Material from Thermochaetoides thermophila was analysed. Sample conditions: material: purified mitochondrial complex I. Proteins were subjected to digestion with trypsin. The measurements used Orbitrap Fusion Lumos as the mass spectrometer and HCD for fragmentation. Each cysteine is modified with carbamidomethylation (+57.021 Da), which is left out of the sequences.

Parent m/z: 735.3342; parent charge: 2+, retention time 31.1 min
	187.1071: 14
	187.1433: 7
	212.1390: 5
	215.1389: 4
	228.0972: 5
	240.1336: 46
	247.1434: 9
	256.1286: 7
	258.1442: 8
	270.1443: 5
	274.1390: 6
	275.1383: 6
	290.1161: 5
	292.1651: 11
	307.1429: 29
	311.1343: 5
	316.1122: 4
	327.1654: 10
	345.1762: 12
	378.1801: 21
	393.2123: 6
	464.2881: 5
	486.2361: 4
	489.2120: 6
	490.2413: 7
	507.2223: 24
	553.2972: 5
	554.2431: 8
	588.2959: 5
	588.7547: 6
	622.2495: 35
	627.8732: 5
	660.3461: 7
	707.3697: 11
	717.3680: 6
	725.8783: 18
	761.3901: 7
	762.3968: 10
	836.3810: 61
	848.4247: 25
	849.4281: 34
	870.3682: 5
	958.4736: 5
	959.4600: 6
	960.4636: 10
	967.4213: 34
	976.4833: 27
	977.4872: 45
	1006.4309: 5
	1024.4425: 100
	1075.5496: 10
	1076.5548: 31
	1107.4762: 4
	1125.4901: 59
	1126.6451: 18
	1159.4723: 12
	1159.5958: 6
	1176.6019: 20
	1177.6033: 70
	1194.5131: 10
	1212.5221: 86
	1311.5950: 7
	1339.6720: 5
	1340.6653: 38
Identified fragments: y2 (307.1429), y3 (378.1801), y4 (507.2223), y5 (622.2495), y7 (836.3810), y8 (967.4213), y9 (1024.4425), y10 (1125.4901), y11 (1212.5221), y12 (1311.5950), b3 (258.1442), b4 (345.1762), b9 (848.4247), y2-NH3 (290.1161), y4-H2O (489.2120), y9-H2O (1006.4309), y10-H2O (1107.4762), y10-H2O++ (554.2431), y11-H2O (1194.5131), b3-H2O (240.1336), b4-H2O (327.1654), int. SV (187.1071), int. TL-CO (187.1433), int. TL (215.1389), int. SVS-H2O (256.1286), int. SVS (274.1390), int. DEA (316.1122)
Call: ASVSTGMTLDEACK
Estimated probability: 99%
PTMs: only the fixed ones
Precursor mass error: +0.0 ppm
Matched intensity: 57%
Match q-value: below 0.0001
Source protein: Mitochondrial import inner membrane translocase subunit TIM16 (CTHT_0044620, G0S956)
Protein positions: 49-62
Observed mass: 1468.654 Da
Residues the ladder does not order: A1-S2, T8-L9, C13-K14